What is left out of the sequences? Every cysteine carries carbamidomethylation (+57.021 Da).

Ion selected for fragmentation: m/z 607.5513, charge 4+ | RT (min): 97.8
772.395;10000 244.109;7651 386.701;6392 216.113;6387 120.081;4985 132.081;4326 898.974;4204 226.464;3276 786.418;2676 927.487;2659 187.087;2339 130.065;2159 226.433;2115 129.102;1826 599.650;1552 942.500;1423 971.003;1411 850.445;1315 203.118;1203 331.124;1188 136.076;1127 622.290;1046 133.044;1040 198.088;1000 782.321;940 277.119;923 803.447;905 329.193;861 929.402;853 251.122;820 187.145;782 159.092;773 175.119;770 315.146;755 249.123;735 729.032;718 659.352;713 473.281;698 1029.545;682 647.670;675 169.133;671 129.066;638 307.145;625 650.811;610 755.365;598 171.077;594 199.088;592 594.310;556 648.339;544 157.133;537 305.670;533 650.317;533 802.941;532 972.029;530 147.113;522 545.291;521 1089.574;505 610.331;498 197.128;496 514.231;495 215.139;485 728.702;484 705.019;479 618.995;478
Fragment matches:
- 175.119: y1 +R
- 473.281: y4 +KGP[+15.9949]
- 659.352: y6 +GE
- 772.395: y7 +P[+15.9949]
- 386.701: y7++
- 942.500: y9 +GL
- 1089.574: y10 +F
- 545.291: y10++
- 786.418: y15++
- 850.445: y16++ +Q
- 898.974: y17++ +P
- 599.650: y17+++
- 927.487: y18++ +G
- 971.003: y19++ +S
- 647.670: y19+++
- 705.019: y21+++ +GD
- 728.702: y22+++ +A
- 244.109: b2 +GW
- 315.146: b3 +A
- 136.076: y2-NH3++
- 755.365: y7-NH3
- 216.113: a2
- 129.066: internal AG
- 171.077: internal P[+15.9949]G
- 331.124: internal AGDS
- 120.081: imm. F
- 159.092: imm. W
- 729.032: y22+++ 13C
Top candidate: GWAGDSGPQGRP[+15.9949]GVFGLP[+15.9949]GEKGP[+15.9949]R (prob. 70%)

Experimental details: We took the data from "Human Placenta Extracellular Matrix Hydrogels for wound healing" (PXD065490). This one is from Homo sapiens. Recorded for this sample: material: decellularized placental extracellular matrix. Protease: trypsin. Instrument = Orbitrap Exploris 480.